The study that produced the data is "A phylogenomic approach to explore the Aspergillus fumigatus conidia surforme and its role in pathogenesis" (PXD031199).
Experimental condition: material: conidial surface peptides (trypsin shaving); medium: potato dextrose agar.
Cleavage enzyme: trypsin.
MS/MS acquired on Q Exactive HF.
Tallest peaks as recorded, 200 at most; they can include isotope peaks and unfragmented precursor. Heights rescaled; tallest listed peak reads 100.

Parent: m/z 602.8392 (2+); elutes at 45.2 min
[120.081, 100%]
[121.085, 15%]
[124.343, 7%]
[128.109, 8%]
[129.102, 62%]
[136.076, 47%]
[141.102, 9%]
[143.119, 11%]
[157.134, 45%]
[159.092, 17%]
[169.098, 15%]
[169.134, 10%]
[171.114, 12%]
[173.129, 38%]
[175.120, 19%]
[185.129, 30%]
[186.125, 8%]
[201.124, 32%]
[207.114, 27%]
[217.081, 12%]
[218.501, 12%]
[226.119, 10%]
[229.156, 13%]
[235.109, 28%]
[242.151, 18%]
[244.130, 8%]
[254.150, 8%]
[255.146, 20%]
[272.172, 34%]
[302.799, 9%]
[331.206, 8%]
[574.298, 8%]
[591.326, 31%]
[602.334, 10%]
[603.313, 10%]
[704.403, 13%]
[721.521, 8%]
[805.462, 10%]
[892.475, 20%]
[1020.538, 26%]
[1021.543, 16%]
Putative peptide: ALGASTLYK[Formyl]PR (90%)
Modified residues: formylation on K9
Chemical formula: C54H89N15O16
Precursor mass error: +2.2 ppm
Share of listed intensity explained: 44%
Residues whose order the peaks leave open: A1-L2, Y8-K9
Assigned peaks: y1 = 175.120; y2 = 272.172; y4 = 591.326; y5 = 704.403; y6 = 805.462; y7 = 892.475; y9 = 1020.538; b2 = 185.129; b3 = 242.151; y2-17 = 255.146; y4-17 = 574.298; a2 = 157.134; int(LG-28) = 143.119; int(LG) = 171.114; int(K[Formyl]P) = 254.150; immonium Y = 136.076; y9 13C = 1021.543